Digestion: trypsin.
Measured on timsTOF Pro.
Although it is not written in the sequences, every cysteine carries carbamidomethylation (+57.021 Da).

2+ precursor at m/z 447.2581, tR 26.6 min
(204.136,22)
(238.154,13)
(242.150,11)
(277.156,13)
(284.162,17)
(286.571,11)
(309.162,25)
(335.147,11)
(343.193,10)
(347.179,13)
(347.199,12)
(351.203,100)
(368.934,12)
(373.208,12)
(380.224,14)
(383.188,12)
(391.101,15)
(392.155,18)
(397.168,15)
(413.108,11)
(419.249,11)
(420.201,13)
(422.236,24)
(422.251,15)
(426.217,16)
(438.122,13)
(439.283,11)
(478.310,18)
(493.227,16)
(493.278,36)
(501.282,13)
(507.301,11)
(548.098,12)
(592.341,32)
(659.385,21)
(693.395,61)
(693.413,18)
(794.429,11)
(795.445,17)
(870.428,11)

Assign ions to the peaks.
y2+ +GK (204.14), y3+ +F (351.20), y4+ +A (422.24), y5+ +A (493.28), y6+ +V (592.34), y7+ +T (693.40), y7++ (347.20), y8+ +T (794.43), b3-H2O+ (284.16), int VAA (242.15), int TTVA (373.21)

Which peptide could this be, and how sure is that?
1. VTTVAAFGK [0.99]

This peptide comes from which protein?
Di-N-acetylchitobiase (EOD39_10394, A0A662YTT0, Acipenser ruthenus), residues 27 to 35 (other genes whose proteins hold it: 5).